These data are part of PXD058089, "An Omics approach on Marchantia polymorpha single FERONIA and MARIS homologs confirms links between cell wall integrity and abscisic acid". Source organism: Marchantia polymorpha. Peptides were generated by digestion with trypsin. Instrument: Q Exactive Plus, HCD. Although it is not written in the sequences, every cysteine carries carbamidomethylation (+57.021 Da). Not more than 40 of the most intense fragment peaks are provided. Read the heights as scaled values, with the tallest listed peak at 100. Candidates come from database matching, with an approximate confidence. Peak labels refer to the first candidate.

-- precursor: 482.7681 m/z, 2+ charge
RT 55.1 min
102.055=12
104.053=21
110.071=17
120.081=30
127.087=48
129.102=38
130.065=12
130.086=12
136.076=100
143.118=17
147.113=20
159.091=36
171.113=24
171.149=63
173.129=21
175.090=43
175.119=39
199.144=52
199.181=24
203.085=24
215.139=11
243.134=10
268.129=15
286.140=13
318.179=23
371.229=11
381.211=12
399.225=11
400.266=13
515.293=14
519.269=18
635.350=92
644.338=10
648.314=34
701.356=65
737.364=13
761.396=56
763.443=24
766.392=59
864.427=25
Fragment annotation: y1 +R (175.119), y5 (635.350), y5++ (318.179), y6 +M (766.392), b2 +VV (199.144), a2 (171.149), imm. M (104.053), imm. Y (136.076)
Assignment: VVMPTYVR
Assignment confidence: 90%
Could also be: nothing close
Modifications: none
Molecular formula: C44H73N11O11S
Monoisotopic mass: 963.5212 Da
Precursor mass error: +0.5 ppm
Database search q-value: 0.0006
From protein: Uncharacterized protein (AXG93_2035s1350, A0A176VR16)
Protein positions: 30-37
Organism: Marchantia polymorpha
Measured neutral mass: 963.522 Da